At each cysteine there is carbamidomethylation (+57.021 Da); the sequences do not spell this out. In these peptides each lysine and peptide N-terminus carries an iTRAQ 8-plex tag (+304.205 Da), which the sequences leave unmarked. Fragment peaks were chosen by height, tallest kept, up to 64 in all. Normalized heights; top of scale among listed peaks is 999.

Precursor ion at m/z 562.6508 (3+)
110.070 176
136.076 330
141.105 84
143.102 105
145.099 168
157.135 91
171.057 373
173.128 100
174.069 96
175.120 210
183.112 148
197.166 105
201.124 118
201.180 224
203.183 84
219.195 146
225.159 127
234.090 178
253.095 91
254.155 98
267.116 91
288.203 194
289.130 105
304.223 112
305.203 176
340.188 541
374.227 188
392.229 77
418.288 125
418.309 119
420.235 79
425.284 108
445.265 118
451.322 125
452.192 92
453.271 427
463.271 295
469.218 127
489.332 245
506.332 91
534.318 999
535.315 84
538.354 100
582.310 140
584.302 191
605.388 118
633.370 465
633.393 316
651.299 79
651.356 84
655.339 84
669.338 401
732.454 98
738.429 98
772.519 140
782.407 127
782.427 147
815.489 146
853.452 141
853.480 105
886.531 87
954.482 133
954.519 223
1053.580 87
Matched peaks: y1 +R (175.120); y3 +YM (469.218); y4 +L (582.310); y5 +S (669.338); y6 +I (782.427); y7 +A (853.452); y8 +T (954.519); y9 +V (1053.580); b3 +SAA (534.318); b4 +V (633.393); b5 +V (732.454); y2-NH3 (289.130); y3-NH3 (452.192); b2-H2O (445.265); b6-H2O (815.489); b7-H2O (886.531); a3 (506.332); immonium Y (136.076)
Best match: SAAVVTAISLYMR (0.90)
Mods: only the fixed ones
Elemental formula: C68[13C]7H128N19[15N]O21S
Calculated mass: 1684.9489 Da
Error: -10.8 ppm
Cleavages seen: 9 of 12
Protein match: Rho guanine nucleotide exchange factor 1 (Arhgef1, Q61210)
Location: 213-225
Precursor neutral mass: 1684.931 Da

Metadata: The sample comes from Mus musculus. The sample: material: cultured fibroblast cells; time: 24 h treatment; medium: DMEM with 10% fetal bovine serum; mixed in run: normal NIH-3T3 and Ras-transformed NIH-3T3 cells treated with vehicle (DMSO), geldanamycin, PU-H71 or pochoxime A. Protease for the digest: trypsin. The measurements were made on TripleTOF 5600.